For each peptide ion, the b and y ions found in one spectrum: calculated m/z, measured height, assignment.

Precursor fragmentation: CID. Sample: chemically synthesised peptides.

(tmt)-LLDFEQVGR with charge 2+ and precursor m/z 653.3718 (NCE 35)
230.137 (25) "y4(2+)", 232.140 (2) "y2", 331.209 (3) "y3", 343.254 (25) "b1"
425.706 (3) "y7(2+)", 456.338 (15) "b2", 459.267 (21) "y4", 571.365 (100) "b3"
588.310 (7) "y5", 718.434 (12) "b4", 735.378 (71) "y6", 847.476 (17) "b5"
850.405 (12) "y7", 963.489 (11) "y8", 975.535 (8) "b6", 1074.603 (2) "b7"
1131.625 (4) "b8"

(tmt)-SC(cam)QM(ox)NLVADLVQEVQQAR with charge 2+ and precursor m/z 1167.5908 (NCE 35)
374.215 (2) "y3", 477.233 (4) "b2", 502.273 (7) "y4", 601.342 (17) "y5"
605.291 (9) "b3", 730.384 (13) "y6", 734.910 (1) "y13(2+)", 752.327 (4) "b4"
858.443 (24) "y7", 866.370 (8) "b5", 929.478 (5) "y16(2+)", 957.511 (17) "y8"
979.454 (19) "b6", 1009.493 (2) "y17(2+)", 1070.595 (100) "y9", 1078.522 (24) "b7"
1149.559 (33) "b8", 1185.622 (21) "y10", 1256.659 (43) "y11", 1264.586 (50) "b9"
1355.728 (26) "y12", 1377.670 (10) "b10", 1468.812 (10) "y13", 1476.739 (15) "b11"
1582.855 (12) "y14", 1604.797 (6) "b12", 1729.890 (3) "y15", 1733.840 (7) "b13"
1832.908 (7) "b14", 1857.949 (2) "y16", 1960.967 (2) "b15"

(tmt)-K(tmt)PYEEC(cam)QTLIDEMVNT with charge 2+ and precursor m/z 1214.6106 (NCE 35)
587.428 (21) "b1", 684.481 (5) "b2", 747.887 (18) "b8(2+)", 804.429 (29) "b9(2+)"
821.371 (5) "y7", 847.544 (11) "b3", 860.971 (47) "b10(2+)", 918.484 (79) "b11(2+)"
934.455 (8) "y8", 976.587 (8) "b4", 983.006 (100) "b12(2+)", 1035.503 (8) "y9"
1048.526 (84) "b13(2+)", 1098.060 (61) "b14(2+)", 1105.629 (21) "b5", 1155.082 (82) "b15(2+)"
1163.561 (8) "y10", 1265.660 (3) "b6", 1393.719 (5) "b7", 1494.766 (5) "b8"
1607.850 (16) "b9", 1720.934 (13) "b10", 1841.793 (5) "y15", 1965.004 (8) "b12"

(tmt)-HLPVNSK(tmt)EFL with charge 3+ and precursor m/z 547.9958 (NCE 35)
279.170 (17) "y2", 289.187 (17) "b3(2+)", 338.721 (40) "b4(2+)", 367.229 (10) "b1"
395.742 (37) "b5(2+)", 408.213 (10) "y3", 426.755 (3) "y5(2+)", 439.258 (10) "b6(2+)"
480.313 (70) "b2", 483.777 (20) "y6(2+)", 533.311 (23) "y7(2+)", 581.837 (17) "y8(2+)"
617.887 (80) "b7(2+)", 638.379 (7) "y9(2+)", 676.434 (27) "b4", 682.409 (100) "b8(2+)"
755.943 (10) "b9(2+)", 765.471 (10) "y4", 790.477 (7) "b5", 852.503 (13) "y5"
966.546 (20) "y6"

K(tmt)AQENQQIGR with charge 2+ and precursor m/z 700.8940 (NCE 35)
232.140 (3) "y2", 345.224 (14) "y3", 422.717 (16) "y7(2+)", 429.302 (57) "b2"
464.756 (22) "b6(2+)", 473.283 (14) "y4", 528.785 (24) "b7(2+)", 557.361 (30) "b3"
585.327 (8) "b8(2+)", 601.342 (27) "y5", 613.838 (22) "b9(2+)", 686.403 (100) "b4"
715.385 (57) "y6", 800.446 (27) "b5", 844.427 (19) "y7", 928.505 (22) "b6"
972.486 (24) "y8", 1043.523 (14) "y9", 1056.564 (19) "b7", 1169.648 (11) "b8"
1226.669 (27) "b9"

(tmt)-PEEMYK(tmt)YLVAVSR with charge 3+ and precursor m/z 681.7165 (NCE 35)
262.151 (3) "y2", 327.223 (1) "b1", 361.219 (3) "y3", 432.257 (13) "y4"
456.266 (22) "b2", 531.325 (15) "y5", 582.869 (15) "y8(2+)", 585.308 (25) "b3"
618.839 (42) "b6(2+)", 644.409 (15) "y6", 664.400 (11) "y9(2+)", 700.370 (42) "b7(2+)"
716.349 (12) "b4", 729.921 (54) "y10(2+)", 756.912 (56) "b8(2+)", 794.442 (61) "y11(2+)"
806.446 (100) "b9(2+)", 807.472 (34) "y7", 841.965 (60) "b10(2+)", 858.963 (5) "y12(2+)"
879.412 (9) "b5", 891.499 (35) "b11(2+)", 935.015 (80) "b12(2+)", 1164.730 (2) "y8"
1327.794 (2) "y9", 1458.834 (1) "y10"

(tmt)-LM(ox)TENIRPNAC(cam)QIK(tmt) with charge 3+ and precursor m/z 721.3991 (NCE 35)
376.276 (100) "y1", 786.430 (100) "y11(2+)", 910.471 (100) "y13(2+)", 1059.582 (100) "y7"

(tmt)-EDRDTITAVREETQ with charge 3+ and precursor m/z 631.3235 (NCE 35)
248.124 (17) "y2", 315.674 (15) "b3(2+)", 331.659 (11) "y5(2+)", 359.213 (22) "b1"
373.188 (54) "b4(2+)", 377.167 (2) "y3", 381.193 (2) "y6(2+)", 416.712 (2) "y7(2+)"
423.711 (13) "b5(2+)", 467.235 (7) "y8(2+)", 474.240 (48) "b2", 480.253 (13) "b6(2+)"
506.209 (22) "y4", 523.777 (4) "y9(2+)", 530.777 (15) "b7(2+)", 566.296 (28) "b8(2+)"
574.301 (22) "y10(2+)", 615.830 (100) "b9(2+)", 662.310 (13) "y5", 693.881 (11) "b10(2+)"
709.865 (70) "y12(2+)", 745.368 (13) "b4", 758.402 (24) "b11(2+)", 761.379 (22) "y6"
767.379 (59) "y13(2+)", 822.923 (26) "b12(2+)", 832.416 (30) "y7", 846.415 (9) "b5"
873.447 (13) "b13(2+)", 933.464 (39) "y8", 959.500 (4) "b6", 1046.548 (13) "y9"
1131.584 (4) "b8", 1147.595 (24) "y10", 1262.622 (4) "y11"

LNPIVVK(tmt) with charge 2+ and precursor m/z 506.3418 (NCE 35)
228.134 (3) "b2", 325.187 (1) "b3", 376.276 (13) "y1", 392.778 (100) "y5(2+)"
438.271 (8) "b4", 449.800 (2) "y6(2+)", 475.344 (25) "y2", 537.340 (14) "b5"
574.413 (14) "y3", 636.408 (8) "b6", 687.497 (1) "y4", 784.549 (9) "y5"

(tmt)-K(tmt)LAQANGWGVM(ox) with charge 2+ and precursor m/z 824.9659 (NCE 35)
322.143 (2) "y3", 485.826 (2) "b5(2+)", 508.222 (2) "y4", 542.848 (6) "b6(2+)"
565.244 (2) "y5", 571.358 (7) "b7(2+)", 587.428 (5) "b1", 664.398 (27) "b8(2+)"
679.287 (2) "y6", 692.909 (52) "b9(2+)", 700.512 (3) "b2", 742.443 (100) "b10(2+)"
750.324 (1) "y7", 771.549 (6) "b3", 899.608 (6) "b4", 970.645 (5) "b5"
1062.504 (1) "y10", 1084.688 (7) "b6", 1141.709 (4) "b7", 1327.789 (5) "b8"
1384.810 (2) "b9", 1483.879 (1) "b10"

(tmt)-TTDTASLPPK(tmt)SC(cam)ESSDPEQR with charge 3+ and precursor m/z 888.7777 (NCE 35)
303.178 (6) "y2", 529.273 (41) "y4", 547.292 (8) "b3", 648.340 (1) "b4"
719.377 (2) "b5", 735.932 (2) "b10(2+)", 779.448 (1) "b11(2+)", 806.409 (4) "b6"
818.364 (2) "y7", 824.894 (3) "y12(2+)", 859.463 (2) "b12(2+)", 873.420 (7) "y13(2+)"
919.493 (9) "b7", 923.985 (3) "b13(2+)", 929.962 (1) "y14(2+)", 967.501 (2) "b14(2+)"
973.478 (1) "y15(2+)", 1008.997 (1) "y16(2+)", 1059.520 (16) "y17(2+)", 1068.530 (100) "b16(2+)"
1167.558 (2) "y19(2+)", 1181.578 (7) "b18(2+)", 1194.469 (1) "y10", 1245.607 (2) "b19(2+)"